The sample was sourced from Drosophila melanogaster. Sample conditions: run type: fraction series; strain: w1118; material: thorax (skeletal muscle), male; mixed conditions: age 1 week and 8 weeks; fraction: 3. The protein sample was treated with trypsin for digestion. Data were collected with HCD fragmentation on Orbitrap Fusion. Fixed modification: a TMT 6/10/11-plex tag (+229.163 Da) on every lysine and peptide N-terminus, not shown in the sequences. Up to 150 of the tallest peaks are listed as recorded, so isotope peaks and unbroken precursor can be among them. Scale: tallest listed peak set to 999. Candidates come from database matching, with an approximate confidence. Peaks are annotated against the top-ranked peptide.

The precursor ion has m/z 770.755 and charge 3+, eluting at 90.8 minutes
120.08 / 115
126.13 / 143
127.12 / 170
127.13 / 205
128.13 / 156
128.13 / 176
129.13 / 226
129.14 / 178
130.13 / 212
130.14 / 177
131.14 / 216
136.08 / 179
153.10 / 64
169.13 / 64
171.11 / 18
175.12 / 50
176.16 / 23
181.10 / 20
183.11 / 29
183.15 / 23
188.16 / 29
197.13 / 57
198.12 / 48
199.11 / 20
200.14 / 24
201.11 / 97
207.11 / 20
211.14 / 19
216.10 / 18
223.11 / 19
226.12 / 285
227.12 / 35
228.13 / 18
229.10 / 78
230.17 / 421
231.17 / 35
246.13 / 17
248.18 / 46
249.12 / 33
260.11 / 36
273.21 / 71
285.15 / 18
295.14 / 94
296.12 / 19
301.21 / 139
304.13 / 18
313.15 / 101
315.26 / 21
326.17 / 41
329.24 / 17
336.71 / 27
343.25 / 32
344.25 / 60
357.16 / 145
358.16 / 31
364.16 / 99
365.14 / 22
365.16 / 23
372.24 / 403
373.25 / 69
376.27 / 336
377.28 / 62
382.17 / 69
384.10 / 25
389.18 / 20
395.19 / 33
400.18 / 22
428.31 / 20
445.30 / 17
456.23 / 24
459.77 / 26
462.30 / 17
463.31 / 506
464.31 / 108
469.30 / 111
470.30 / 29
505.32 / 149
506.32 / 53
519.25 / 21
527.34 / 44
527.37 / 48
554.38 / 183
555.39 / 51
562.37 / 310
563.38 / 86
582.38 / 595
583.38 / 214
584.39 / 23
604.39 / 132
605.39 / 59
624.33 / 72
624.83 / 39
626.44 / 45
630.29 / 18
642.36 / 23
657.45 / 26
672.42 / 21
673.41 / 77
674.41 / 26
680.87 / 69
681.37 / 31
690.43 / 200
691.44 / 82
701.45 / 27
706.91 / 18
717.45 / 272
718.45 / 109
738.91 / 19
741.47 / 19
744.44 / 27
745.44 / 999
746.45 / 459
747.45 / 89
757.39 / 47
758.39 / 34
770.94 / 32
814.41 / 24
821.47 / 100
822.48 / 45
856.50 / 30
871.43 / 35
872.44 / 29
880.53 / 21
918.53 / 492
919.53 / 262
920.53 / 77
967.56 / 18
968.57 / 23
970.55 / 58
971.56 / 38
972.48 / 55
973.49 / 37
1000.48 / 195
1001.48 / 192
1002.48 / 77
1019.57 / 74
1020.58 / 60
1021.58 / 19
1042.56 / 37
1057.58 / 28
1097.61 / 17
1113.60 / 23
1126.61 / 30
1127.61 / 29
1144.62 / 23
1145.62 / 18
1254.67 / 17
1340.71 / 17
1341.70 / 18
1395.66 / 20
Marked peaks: imm F 120.08, reporter ion 126.13, reporter ion 127.12, reporter ion 127.13, reporter ion 128.13, reporter ion 128.13, reporter ion 129.13, reporter ion 129.14, reporter ion 130.13, reporter ion 130.14, reporter ion 131.14, imm Y 136.08, TP-CO internal 171.11, TP-H2O internal 181.10, PI-CO internal 183.15, PQ-CO internal 198.12, TP internal 199.11, QV-CO internal 200.14, PM-CO internal 201.11, PI internal 211.14, QS internal 216.10, PQ internal 226.12, PQ internal iso1 227.12, QV internal 228.13, PM internal 229.10, intact tag 230.17, intact tag iso1 231.17, FT internal 249.12, MQ internal 260.11, a1 273.21, PQS-H2O internal 295.14, b1 301.21, PQS internal 313.15, y4-H2O 2+ 336.71, a2 344.25, PMQ internal 357.16, PMQ internal iso1 358.16, b2 372.24, b2 iso1 373.25, y1 376.27, y1 iso1 377.28, YPQ internal 389.18, PQSS internal 400.18, y2-H2O 445.30, PMQV internal 456.23, y6 2+ 459.77, y2 463.31, y2 iso1 464.31, b3 469.30, b3 iso1 470.30, a4 554.38, a4 iso1 555.39, y3 562.37, y3 iso1 563.38, b4 582.38, b4 iso1 583.38, b4 iso2 584.39, y4-H2O 672.42, y4-NH3 673.41, y4-NH3 iso1 674.41, y4 690.43, y4 iso1 691.44, a5 717.45, a5 iso1 718.45, b5 745.44, b5 iso1 746.45, b5 iso2 747.45, y5 821.47, y5 iso1 822.48, y6 918.53, y6 iso1 919.53, y6 iso2 920.53, b7 970.55, b7 iso1 971.56, y7 1019.57, y7 iso1 1020.58, y7 iso2 1021.58, b8 1057.58, b9-H2O 1126.61, b9-H2O iso1 1127.61, b9 1144.62, b9 iso1 1145.62, y10 1340.71, y10 iso1 1341.70
Proposed sequence: AAPIYPQSSFTPMQVSK, probability 0.99
Modifications: only the fixed ones
Monoisotopic mass: 2309.2495 Da
Intensity explained: 80%
Bonds covered: 15 of 16